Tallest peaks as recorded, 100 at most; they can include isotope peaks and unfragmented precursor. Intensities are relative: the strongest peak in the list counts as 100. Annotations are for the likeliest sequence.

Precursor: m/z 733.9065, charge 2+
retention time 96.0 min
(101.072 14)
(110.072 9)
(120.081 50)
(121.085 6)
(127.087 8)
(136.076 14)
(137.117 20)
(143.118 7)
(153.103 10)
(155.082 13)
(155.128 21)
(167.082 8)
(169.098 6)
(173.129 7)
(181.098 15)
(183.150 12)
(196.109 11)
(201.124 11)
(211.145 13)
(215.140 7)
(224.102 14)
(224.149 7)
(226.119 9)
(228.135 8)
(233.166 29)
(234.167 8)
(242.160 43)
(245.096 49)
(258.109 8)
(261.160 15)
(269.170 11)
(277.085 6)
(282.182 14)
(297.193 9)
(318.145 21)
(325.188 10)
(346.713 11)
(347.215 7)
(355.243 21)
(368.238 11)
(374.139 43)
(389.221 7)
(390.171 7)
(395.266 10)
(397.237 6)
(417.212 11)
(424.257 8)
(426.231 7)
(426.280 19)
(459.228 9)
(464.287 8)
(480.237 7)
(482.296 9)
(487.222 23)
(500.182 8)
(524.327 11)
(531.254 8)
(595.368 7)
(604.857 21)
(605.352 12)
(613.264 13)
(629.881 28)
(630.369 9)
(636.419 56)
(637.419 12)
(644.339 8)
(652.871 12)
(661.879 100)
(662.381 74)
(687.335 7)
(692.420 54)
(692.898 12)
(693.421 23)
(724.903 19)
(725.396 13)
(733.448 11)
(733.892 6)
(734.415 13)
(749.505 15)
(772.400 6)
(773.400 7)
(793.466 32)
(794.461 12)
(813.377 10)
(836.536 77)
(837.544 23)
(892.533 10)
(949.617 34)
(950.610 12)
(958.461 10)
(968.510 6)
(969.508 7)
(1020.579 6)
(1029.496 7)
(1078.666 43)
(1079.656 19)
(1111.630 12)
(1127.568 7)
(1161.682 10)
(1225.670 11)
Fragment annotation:
137.117 → y1-H2O
155.128 → y1
224.102 → b3-H2O
224.149 → y2-H2O
242.160 → y2
282.182 → internal PIA
355.243 → y3
374.139 → internal PM[+15.9949]E
390.171 → internal M[+15.9949]EI
395.266 → internal LPIA
426.280 → y4
482.296 → internal PIALS
487.222 → internal PM[+15.9949]EI
500.182 → b5-H2O
613.264 → b6-H2O
629.881 → y12-CH4SO 2+
636.419 → y6
637.419 → y6 M+1
652.871 → y12-H2O 2+
661.879 → y12 2+
662.381 → y12 2+ M+1
724.903 → parent-H2O 2+
725.396 → parent-NH3 2+
749.505 → y7
813.377 → b8-H2O
836.536 → y8
837.544 → y8 M+1
949.617 → y9
1078.666 → y10
Candidates: {"GSPM[+15.9949]EISLPIALSK[+8.0142]": "99%"}
PTMs: oxidation on M4 and a heavy SILAC label on K14; Elemental formula: C58[13C]6H111N13[15N]2O21S; Calculated mass: 1465.7942 Da; Precursor mass error: +2.9 ppm; Bonds covered: 10 of 13; Residues the ladder does not order: G1-S2, P3-M4, P9-I10

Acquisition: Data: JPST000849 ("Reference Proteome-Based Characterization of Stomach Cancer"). Taxon: Homo sapiens. Digestion: trypsin. For these measurements the instrument was Q Exactive and fragmentation was done by HCD.